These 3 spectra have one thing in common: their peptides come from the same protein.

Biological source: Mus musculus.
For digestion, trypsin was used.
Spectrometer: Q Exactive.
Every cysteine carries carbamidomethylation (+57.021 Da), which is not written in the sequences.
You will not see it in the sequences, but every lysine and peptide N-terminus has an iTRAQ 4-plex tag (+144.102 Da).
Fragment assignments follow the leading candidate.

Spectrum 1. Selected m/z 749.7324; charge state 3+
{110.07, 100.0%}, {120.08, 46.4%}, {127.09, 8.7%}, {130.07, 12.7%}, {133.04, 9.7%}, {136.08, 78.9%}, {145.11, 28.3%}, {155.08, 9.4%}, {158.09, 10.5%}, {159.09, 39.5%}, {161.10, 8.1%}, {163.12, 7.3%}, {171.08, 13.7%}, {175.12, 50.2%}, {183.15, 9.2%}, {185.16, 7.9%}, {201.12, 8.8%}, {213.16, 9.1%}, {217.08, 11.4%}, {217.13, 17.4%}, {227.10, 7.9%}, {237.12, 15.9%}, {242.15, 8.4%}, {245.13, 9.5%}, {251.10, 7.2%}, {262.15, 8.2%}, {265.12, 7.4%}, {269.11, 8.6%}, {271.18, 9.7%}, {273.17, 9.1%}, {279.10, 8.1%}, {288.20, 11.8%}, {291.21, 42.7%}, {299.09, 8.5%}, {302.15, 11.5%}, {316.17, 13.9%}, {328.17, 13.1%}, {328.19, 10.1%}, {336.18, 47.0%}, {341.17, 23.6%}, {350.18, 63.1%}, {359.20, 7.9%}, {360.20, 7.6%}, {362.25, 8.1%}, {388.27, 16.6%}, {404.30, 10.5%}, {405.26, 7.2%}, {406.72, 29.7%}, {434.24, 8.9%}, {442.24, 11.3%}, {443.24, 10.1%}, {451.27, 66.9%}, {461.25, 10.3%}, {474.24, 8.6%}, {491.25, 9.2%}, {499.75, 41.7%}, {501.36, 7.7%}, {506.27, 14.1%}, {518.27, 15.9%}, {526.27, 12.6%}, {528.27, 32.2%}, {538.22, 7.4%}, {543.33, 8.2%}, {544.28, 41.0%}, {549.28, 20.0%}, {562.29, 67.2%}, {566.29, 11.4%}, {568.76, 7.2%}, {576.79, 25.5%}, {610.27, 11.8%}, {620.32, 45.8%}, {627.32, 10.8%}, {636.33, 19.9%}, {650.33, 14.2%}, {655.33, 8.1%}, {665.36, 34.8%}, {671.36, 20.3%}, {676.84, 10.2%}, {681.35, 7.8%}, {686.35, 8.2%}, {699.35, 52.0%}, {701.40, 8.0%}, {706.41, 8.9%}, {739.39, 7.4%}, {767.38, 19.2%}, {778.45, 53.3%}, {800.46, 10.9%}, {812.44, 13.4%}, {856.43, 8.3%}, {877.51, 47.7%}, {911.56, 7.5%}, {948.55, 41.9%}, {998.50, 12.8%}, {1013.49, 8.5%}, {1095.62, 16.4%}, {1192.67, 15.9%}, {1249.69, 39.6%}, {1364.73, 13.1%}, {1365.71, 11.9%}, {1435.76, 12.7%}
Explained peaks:
| m/z | ion |
|---|---|
| 110.07 | imm. H |
| 120.08 | imm. F |
| 127.09 | internal GP-CO |
| 136.08 | imm. Y |
| 145.11 | tag ion |
| 155.08 | internal GP |
| 158.09 | y1-NH3 |
| 175.12 | y1 |
| 185.16 | internal VL-CO |
| 213.16 | internal VL |
| 217.13 | internal PF-CO |
| 245.13 | internal PF |
| 251.10 | internal DY-CO |
| 271.18 | y2-NH3 |
| 273.17 | b1 |
| 279.10 | internal DY |
| 288.20 | y2 |
| 302.15 | internal GPF |
| 316.17 | internal PFA |
| 328.19 | internal LVD |
| 341.17 | b5-H2O^2+ |
| 350.18 | b5^2+ |
| 360.20 | b2 |
| 406.72 | b6^2+ |
| 434.24 | y3-NH3 |
| 442.24 | b7^2+ |
| 443.24 | b3-H2O |
| 451.27 | y3 |
| 461.25 | b3 |
| 491.25 | internal LVDY |
| 499.75 | b8^2+ |
| 528.27 | b9^2+ |
| 544.28 | b4-H2O |
| 562.29 | b4 |
| 566.29 | y4 |
| 576.79 | b10^2+ |
| 650.33 | b11^2+ |
| 665.36 | y5 |
| 671.36 | a5 |
| 676.84 | b12-H2O^2+ |
| 681.35 | b5-H2O |
| 699.35 | b5 |
| 778.45 | y6 |
| 812.44 | b6 |
| 877.51 | y7 |
| 948.55 | y8 |
| 998.50 | b8 |
| 1095.62 | y9 |
| 1192.67 | y10 |
| 1249.69 | y11 |
| 1364.73 | y12 |
| 1435.76 | y13 |
Sequence: QSTTHLADGPFAVLVDYIR (very high)

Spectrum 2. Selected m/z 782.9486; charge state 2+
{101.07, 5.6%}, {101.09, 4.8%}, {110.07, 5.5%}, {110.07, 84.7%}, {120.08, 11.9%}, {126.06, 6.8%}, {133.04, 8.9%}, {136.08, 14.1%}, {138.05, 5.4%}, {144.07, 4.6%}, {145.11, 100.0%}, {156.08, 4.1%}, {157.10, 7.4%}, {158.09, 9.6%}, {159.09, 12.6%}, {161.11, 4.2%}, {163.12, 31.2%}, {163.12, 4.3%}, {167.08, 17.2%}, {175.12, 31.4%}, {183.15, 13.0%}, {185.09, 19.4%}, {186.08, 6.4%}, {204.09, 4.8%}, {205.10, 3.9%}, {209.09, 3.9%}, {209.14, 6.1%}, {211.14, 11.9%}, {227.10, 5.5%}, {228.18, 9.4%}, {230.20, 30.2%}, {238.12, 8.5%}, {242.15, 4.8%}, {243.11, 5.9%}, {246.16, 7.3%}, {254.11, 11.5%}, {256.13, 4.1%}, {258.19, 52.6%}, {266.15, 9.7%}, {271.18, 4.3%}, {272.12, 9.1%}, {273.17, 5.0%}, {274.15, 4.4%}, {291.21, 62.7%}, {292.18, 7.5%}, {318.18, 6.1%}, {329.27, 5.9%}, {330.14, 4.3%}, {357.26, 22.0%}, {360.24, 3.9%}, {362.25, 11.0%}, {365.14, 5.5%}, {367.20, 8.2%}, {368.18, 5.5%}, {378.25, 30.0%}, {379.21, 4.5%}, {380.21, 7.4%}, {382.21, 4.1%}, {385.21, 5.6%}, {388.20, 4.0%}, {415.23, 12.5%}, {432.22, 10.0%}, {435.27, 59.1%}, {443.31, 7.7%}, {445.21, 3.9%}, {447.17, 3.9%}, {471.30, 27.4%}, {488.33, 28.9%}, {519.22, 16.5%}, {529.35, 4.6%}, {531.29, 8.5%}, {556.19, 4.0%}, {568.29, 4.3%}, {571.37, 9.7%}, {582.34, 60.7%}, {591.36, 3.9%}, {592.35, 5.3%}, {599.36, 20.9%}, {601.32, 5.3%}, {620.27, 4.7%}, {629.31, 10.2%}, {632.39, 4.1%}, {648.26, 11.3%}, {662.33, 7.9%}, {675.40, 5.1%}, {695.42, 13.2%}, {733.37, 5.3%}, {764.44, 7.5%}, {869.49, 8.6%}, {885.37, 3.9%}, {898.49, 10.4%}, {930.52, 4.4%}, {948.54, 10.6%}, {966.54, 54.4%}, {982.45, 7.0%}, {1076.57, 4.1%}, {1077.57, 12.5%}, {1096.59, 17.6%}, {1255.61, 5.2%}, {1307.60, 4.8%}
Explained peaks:
| m/z | ion |
|---|---|
| 101.07 | imm. Q |
| 120.08 | imm. F |
| 145.11 | tag ion |
| 230.20 | a1 |
| 254.11 | internal PSS-H2O |
| 258.19 | b1 |
| 272.12 | internal PSS |
| 291.21 | y1 |
| 318.18 | internal LFG |
| 329.27 | a2 |
| 357.26 | b2 |
| 360.24 | y2-H2O |
| 378.25 | y2 |
| 385.21 | internal PSSL |
| 435.27 | y3 |
| 443.31 | a3 |
| 471.30 | b3 |
| 571.37 | a4 |
| 582.34 | y4 |
| 599.36 | b4 |
| 695.42 | y5 |
| 764.44 | y6-H2O |
| 869.49 | y7 |
| 966.54 | y8 |
| 1077.57 | y9-NH3 |
Sequence: IVNQPSSLFGSK (very high)

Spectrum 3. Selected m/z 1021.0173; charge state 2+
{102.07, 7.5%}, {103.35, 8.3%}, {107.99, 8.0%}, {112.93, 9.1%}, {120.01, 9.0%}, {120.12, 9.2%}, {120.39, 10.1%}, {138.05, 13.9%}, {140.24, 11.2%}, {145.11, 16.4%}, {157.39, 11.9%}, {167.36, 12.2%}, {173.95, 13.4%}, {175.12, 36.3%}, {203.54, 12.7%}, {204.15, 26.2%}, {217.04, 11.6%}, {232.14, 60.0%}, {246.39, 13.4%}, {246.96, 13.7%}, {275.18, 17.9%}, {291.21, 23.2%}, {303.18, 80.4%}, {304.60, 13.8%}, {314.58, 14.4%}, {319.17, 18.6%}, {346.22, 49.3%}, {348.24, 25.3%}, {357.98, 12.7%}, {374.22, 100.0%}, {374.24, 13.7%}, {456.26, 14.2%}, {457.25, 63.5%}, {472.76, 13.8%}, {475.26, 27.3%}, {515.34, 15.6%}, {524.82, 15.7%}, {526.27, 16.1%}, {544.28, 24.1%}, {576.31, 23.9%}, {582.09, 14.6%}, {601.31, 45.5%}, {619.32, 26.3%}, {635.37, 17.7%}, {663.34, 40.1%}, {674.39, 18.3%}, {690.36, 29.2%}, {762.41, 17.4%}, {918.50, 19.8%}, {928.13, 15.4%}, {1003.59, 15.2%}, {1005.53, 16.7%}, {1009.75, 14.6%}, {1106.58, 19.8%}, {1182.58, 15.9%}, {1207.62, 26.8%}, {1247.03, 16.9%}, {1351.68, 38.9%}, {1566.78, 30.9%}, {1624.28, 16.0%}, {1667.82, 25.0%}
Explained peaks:
| m/z | ion |
|---|---|
| 145.11 | tag ion |
| 175.12 | y1 |
| 204.15 | a1 |
| 232.14 | b1 |
| 275.18 | a2 |
| 303.18 | b2 |
| 319.17 | y3 |
| 346.22 | a3 |
| 374.22 | b3 |
| 457.25 | b4-H2O |
| 475.26 | b4 |
| 544.28 | b5-H2O |
| 576.31 | y6 |
| 601.31 | b6-H2O |
| 619.32 | b6 |
| 663.34 | y7 |
| 690.36 | b7 |
| 762.41 | y8 |
| 918.50 | y10 |
| 1005.53 | y11 |
| 1106.58 | y12 |
| 1207.62 | y13 |
| 1351.68 | y15 |
| 1566.78 | y18 |
| 1667.82 | y19 |
Sequence: SAATSGAGSTTSGVVSGSLGSR (very high)

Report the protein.
E3 ubiquitin-protein ligase HUWE1 (Huwe1, Q7TMY8).